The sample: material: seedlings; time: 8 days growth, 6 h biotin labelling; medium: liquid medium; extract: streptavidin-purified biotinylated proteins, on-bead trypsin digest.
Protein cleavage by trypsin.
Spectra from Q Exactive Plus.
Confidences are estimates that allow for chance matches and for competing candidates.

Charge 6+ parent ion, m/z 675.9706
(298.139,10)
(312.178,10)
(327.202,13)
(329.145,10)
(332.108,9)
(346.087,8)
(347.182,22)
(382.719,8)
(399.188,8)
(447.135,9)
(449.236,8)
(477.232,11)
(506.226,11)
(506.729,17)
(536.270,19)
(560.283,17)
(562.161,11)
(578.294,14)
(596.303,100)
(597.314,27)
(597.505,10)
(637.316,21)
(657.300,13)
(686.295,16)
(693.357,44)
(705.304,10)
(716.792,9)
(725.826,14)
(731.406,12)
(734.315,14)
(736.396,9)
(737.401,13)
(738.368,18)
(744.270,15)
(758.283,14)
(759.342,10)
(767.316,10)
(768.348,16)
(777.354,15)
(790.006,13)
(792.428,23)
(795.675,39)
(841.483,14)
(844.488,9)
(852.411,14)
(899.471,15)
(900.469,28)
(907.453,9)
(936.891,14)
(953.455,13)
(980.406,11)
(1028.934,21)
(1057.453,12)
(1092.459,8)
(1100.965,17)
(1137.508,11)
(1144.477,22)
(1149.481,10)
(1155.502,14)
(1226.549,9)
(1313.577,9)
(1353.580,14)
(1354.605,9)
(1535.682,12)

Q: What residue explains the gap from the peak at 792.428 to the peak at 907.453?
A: Spacing 115.025 -> aspartate (D), residue mass 115.027.

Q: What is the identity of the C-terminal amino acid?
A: R, that is, arginine.

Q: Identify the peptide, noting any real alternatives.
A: KPTPGDPVDDDTDLSIPSSGPSGSYDHSASDTNTTSHHR - 0.99

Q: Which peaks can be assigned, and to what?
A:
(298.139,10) n/a
(312.178,10) y2
(327.202,13) b3
(329.145,10) internal PSSG
(332.108,9) internal DDT
(346.087,8) internal DDD
(347.182,22) b7^2
(382.719,8) n/a
(399.188,8) n/a
(447.135,9) internal DDDT
(449.236,8) y3
(477.232,11) y8^2
(506.226,11) n/a
(506.729,17) n/a
(536.270,19) y4
(560.283,17) n/a
(562.161,11) n/a
(578.294,14) b6-18
(596.303,100) b6
(597.314,27) n/a
(597.505,10) n/a
(637.316,21) y5
(657.300,13) y12^2
(686.295,16) y19^3
(693.357,44) b7
(705.304,10) y20^3
(716.792,9) n/a
(725.826,14) y13^2
(731.406,12) n/a
(734.315,14) y21^3
(736.396,9) n/a
(737.401,13) n/a
(738.368,18) y6
(744.270,15) n/a
(758.283,14) n/a
(759.342,10) n/a
(767.316,10) n/a
(768.348,16) b15-18^2
(777.354,15) b15^2
(790.006,13) n/a
(792.428,23) b8
(795.675,39) y23^3
(841.483,14) n/a
(844.488,9) n/a
(852.411,14) y7
(899.471,15) n/a
(900.469,28) n/a
(907.453,9) b9
(936.891,14) y17^2
(953.455,13) y8
(980.406,11) y18^2
(1028.934,21) y19^2
(1057.453,12) y20^2
(1092.459,8) y21-17^2
(1100.965,17) y21^2
(1137.508,11) b11
(1144.477,22) y22^2
(1149.481,10) n/a
(1155.502,14) y10
(1226.549,9) y11
(1313.577,9) y12
(1353.580,14) b13
(1354.605,9) n/a
(1535.682,12) b15-18

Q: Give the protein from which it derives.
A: Protein HOMOLOG OF MAMMALIAN LYST-INTERACTING PROTEIN 5 (LIP5, Q9SZ15), residues 151 to 189 (shared; other genes: 2).

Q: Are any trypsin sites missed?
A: It has none.